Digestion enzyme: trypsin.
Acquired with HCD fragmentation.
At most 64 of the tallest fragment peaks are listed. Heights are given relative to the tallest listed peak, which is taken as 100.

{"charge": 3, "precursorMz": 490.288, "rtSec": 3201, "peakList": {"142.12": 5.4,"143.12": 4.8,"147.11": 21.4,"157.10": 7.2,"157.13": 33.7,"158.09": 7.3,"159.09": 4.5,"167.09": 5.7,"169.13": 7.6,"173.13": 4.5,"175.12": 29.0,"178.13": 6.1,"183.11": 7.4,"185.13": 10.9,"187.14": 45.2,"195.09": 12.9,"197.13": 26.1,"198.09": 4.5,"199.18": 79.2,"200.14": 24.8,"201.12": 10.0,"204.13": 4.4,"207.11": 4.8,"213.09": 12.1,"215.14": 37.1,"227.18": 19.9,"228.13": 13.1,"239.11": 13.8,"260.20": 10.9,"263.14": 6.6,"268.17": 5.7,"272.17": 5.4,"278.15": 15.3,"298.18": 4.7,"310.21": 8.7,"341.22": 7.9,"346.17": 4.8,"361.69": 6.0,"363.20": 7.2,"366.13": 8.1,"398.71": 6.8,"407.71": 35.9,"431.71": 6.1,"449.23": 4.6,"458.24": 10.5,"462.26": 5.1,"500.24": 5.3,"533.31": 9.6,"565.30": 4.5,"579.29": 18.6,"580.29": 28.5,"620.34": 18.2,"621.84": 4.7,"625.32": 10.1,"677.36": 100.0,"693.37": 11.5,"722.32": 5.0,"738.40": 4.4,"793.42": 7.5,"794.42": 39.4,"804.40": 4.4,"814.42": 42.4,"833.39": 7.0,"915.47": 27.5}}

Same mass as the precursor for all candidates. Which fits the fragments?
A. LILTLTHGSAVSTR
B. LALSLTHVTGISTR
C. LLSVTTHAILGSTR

A fits best. Matched fragment ions of the b and y series: 13 for A, 4 for B and 5 for C.

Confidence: 0.99
Fragment annotation: 158.09 y1-NH3; 167.09 int HG-CO; 175.12 y1; 187.14 int LT-CO; 195.09 int HG; 197.13 int LT-H2O; 199.18 a2; 215.14 int LT; 227.18 b2; 239.11 int TH; 346.17 y3-NH3; 363.20 y3; 398.71 y8-H2O²⁺; 407.71 y8²⁺; 449.23 y9-H2O²⁺; 458.24 y9²⁺; 462.26 y4; 533.31 y5; 565.30 y11²⁺; 620.34 y6; 621.84 y12²⁺; 677.36 y7; 814.42 y8; 915.47 y9